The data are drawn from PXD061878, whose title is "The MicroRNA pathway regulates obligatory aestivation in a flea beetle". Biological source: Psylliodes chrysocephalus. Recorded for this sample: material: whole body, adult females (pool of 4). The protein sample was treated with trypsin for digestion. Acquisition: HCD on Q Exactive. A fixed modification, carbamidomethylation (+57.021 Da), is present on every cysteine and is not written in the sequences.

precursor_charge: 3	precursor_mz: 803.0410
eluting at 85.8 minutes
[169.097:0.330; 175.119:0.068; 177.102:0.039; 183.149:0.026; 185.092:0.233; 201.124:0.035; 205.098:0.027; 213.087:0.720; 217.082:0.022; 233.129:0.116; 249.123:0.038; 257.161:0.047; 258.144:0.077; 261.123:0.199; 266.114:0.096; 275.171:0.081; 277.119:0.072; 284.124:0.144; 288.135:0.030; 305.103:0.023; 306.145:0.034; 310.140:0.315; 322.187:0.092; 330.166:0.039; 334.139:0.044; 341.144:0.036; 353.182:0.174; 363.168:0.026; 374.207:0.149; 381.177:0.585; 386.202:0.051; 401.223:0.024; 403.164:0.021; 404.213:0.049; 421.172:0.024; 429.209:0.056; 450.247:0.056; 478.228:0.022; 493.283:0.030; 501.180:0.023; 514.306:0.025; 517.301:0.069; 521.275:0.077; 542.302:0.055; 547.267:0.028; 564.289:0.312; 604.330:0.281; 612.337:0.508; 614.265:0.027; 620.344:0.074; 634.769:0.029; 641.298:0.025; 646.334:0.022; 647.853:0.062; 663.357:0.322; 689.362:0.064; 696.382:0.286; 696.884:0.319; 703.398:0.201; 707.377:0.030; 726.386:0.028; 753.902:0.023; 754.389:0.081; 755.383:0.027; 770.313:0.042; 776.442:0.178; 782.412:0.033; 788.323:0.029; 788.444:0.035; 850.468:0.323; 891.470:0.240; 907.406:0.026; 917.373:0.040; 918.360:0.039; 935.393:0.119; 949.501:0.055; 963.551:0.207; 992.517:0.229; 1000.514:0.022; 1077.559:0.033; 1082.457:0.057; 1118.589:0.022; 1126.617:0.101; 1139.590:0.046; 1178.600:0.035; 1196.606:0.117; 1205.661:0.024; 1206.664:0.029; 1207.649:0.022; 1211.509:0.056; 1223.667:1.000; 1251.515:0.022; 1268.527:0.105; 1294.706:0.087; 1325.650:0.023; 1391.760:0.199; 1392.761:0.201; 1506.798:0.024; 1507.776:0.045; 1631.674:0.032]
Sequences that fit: {"LPENCSSFFEGFTDLVNQFR": "high, 99%"}
Modified residues: only the fixed ones
Mass error: +2.5 ppm
Intensity explained: 23%
Backbone bonds with an ion: 14 of 19
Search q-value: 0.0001
Peaks accounted for:
y1: 175.119
a2: 183.149
GFT-H2O internal: 288.135
GFT internal: 306.145
y2: 322.187
TDL internal: 330.166
FEG internal: 334.139
PEN internal: 341.144
GFTD internal: 421.172
y3: 450.247
PENC internal: 501.180
y4-NH3: 547.267
y4: 564.289
b5: 614.265
y5-NH3: 646.334
y5: 663.357
b7-H2O: 770.313
y6: 776.442
b7: 788.323
y7: 891.470
b8-NH3: 918.360
b8: 935.393
y8: 992.517
b9: 1082.457
y9: 1139.590
y10-H2O: 1178.600
y10: 1196.606
b10: 1211.509
b11: 1268.527
y11: 1325.650
b14: 1631.674